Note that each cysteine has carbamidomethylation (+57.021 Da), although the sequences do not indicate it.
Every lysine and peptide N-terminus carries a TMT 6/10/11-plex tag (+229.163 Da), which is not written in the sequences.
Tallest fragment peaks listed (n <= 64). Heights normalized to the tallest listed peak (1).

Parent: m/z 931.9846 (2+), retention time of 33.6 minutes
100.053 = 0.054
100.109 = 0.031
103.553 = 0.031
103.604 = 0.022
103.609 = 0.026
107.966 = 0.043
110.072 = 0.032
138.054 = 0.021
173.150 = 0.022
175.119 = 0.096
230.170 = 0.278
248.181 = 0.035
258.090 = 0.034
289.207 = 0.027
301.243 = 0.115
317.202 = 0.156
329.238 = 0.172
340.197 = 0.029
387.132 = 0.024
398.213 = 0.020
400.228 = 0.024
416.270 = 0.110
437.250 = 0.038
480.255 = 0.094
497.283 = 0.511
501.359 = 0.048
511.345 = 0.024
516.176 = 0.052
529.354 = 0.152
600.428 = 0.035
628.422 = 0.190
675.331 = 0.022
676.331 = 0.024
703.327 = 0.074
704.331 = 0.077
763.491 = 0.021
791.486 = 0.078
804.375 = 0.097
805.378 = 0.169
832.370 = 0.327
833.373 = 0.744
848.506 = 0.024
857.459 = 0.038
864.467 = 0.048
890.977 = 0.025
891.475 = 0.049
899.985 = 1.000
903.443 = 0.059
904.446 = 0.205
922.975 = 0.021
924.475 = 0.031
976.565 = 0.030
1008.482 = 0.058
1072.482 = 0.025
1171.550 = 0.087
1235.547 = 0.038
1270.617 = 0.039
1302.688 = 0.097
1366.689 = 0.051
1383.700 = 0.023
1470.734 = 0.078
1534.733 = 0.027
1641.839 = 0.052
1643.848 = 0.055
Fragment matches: y1 at 175.119, y4 at 400.228, y5 at 497.283, y10 at 1072.482, y11 at 1235.547, y14 at 1534.733, b1 at 329.238, b2 at 416.270, b3 at 529.354, b4 at 628.422, b5 at 791.486, b6 at 848.506, b7 at 976.565, b10 at 1366.689, y5-NH3 at 480.255, y10-CH4SO at 1008.482, y11-CH4SO at 1171.550, y12-CH4SO at 1270.617, y13-CH4SO at 1383.700, y14-CH4SO at 1470.734, b3-H2O at 511.345, b10-CH4SO at 1302.688, a1 at 301.243, a3 at 501.359, a4 at 600.428, a5 at 763.491, parent-CH4SO(2+) at 899.985, parent-H2O(2+) at 922.975, tag ion at 230.170
Peptide matches:
* VSLVYGQM[Oxidation]NEPPGAR, probability 0.99
Modifications: oxidation on M8 | Matched intensity: 56% | Protein: ATP synthase subunit beta (ATPase, A0AAF0Z413) | Residues: 262-276 | Observed mass: 1861.955 Da | Order not shown by the fragments: M8-E10, P12-A14

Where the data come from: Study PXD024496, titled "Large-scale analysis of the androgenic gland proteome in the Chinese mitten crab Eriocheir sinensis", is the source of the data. Biological source: Eriocheir sinensis. Androgenic glands ground in liquid nitrogen, sonicated in lysis buffer, proteins digested; peptides likely fractionated and analysed by LC-MS/MS on a Q Exactive HF. Experimental condition: material: androgenic gland. Cleavage enzyme: trypsin. The spectra come from Q Exactive HF, and fragmentation was by HCD.